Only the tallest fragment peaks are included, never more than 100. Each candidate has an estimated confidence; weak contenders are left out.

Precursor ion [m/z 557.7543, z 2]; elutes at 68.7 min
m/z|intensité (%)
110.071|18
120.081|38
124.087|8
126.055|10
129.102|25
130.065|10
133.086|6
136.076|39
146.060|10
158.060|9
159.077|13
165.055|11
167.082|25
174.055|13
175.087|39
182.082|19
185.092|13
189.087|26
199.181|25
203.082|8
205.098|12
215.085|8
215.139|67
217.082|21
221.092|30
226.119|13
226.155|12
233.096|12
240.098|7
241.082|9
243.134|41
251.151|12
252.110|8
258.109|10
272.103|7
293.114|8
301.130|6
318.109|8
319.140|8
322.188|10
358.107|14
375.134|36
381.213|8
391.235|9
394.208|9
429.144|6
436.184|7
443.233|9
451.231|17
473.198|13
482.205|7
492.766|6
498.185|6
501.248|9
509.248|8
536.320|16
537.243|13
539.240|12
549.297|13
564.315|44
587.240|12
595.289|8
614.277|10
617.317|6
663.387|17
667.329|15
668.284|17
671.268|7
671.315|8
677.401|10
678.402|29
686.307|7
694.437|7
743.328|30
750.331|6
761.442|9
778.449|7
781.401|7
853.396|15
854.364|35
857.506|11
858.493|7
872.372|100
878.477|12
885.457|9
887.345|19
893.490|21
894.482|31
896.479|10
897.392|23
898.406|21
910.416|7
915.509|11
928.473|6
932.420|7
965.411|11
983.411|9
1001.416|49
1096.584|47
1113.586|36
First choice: IEEGVNHMW
Assignment confidence: secure
Competing matches: none close
Modifications: none
Monoisotopic mass: 1113.4913 Da
Matched intensity: 24%
Peak assignments: {"110.071": "H immonium", "205.098": "y1", "215.139": "a2", "243.134": "b2", "473.198": "y3", "587.240": "y4", "686.307": "y5", "743.328": "y6", "854.364": "y7-18", "872.372": "y7", "910.416": "b8", "983.411": "y8-18", "1001.416": "y8"}

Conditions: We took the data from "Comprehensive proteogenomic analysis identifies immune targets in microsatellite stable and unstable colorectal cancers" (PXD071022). The sample is from Homo sapiens. Experimental condition: material: primary tumor tissue (colon); clinical group: colorectal signet ring cell carcinoma; extract: HLA class I peptides (W6/32 immunoprecipitation). The peptides were measured without protease digestion. MS instrument: Orbitrap Ascend.